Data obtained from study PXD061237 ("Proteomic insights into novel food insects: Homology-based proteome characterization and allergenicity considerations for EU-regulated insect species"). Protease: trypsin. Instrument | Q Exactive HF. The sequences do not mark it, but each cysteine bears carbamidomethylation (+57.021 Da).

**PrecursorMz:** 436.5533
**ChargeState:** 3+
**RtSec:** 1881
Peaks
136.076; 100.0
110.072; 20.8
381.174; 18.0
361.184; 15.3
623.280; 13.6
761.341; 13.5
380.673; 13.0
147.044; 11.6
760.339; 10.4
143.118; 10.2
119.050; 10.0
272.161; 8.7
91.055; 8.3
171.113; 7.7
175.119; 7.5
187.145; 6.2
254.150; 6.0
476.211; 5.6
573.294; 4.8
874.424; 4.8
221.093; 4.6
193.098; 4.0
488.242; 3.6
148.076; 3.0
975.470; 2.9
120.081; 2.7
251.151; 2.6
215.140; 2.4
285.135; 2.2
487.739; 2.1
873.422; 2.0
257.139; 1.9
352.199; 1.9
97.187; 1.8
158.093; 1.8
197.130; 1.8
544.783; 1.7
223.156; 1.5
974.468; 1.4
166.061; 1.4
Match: YGLTLHFDGER [99%]
Elemental formula: C59H86N16O18
Precursor error: +5.7 ppm
Explained intensity: 75%
Cleavages seen: 8 of 10
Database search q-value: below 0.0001
Stretches of unproven order: Y1-G2, G9-E10
Identified fragments:
y1: 175.119
y3: 361.184
y4: 476.211
y5: 623.280
y6: 760.339
y6²⁺: 380.673
y7: 873.422
y8: 974.468
y8²⁺: 487.739
b2: 221.093
y1-NH3: 158.093
a2: 193.098
internal GL-CO: 143.118
internal GL: 171.113
internal LT-CO: 187.145
internal LT-H2O: 197.130
internal LT: 215.140
internal LH-CO: 223.156
internal LH: 251.151
internal GLT-H2O: 254.150
internal HF-CO: 257.139
internal GLT: 272.161
internal HF: 285.135
internal TLH: 352.199
immonium H: 110.072
immonium F: 120.081
immonium Y: 136.076